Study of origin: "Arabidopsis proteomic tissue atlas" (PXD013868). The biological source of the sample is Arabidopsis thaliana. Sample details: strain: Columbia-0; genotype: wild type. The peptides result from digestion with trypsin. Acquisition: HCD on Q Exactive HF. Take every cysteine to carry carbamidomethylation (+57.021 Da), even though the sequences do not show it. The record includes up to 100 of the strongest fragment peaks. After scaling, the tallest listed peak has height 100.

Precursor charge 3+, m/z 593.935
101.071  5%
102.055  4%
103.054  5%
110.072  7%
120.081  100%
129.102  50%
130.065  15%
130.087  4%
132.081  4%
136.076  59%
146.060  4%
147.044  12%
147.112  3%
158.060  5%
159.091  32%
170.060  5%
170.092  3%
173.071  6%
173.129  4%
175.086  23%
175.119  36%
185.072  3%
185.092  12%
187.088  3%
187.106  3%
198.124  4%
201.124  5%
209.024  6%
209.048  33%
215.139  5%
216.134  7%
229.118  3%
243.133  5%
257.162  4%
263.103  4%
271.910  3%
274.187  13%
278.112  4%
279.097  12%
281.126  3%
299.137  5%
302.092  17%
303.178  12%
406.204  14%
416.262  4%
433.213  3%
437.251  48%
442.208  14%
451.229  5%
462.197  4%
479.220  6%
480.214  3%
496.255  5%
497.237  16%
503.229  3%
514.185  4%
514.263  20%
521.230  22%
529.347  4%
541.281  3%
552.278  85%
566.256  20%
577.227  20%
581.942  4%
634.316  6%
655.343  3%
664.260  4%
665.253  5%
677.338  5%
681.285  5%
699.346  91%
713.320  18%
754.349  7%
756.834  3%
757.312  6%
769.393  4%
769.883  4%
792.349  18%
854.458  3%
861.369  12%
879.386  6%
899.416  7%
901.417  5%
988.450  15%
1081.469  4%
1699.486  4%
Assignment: KSPSNYDSW[Oxidation]FDYVR (confidence 0.90)
PTMs: oxidation on W9 | Monoisotopic mass: 1778.7900 Da | Explained intensity: 61% | Bonds covered: 9 of 13 | Observed mass: 1778.783 Da
Interpreted peaks: imm(F) at 120.081, y5 at 699.346, y4 at 552.278, imm(Y) at 136.076, y3 at 437.251, y1 at 175.119, imm(W) at 159.091, internal-PSNYD at 577.227, b5 at 514.263, b7 at 792.349, b5-NH3 at 497.237, y7 at 988.450, y6-H2O++ at 442.208, y2 at 274.187, b8-H2O at 861.369, internal-YD at 279.097, internal-SP at 185.092, b2 at 216.134, b8 at 879.386, b5-H2O at 496.255, y6 at 901.417, internal-PSN at 299.137, b9 at 1081.469, internal-FD at 263.103, internal-PSNY at 462.197, b2-H2O at 198.124, y2-NH3 at 257.162, internal-PSNYDS at 664.260, internal-NY at 278.112, internal-PSN-H2O at 281.126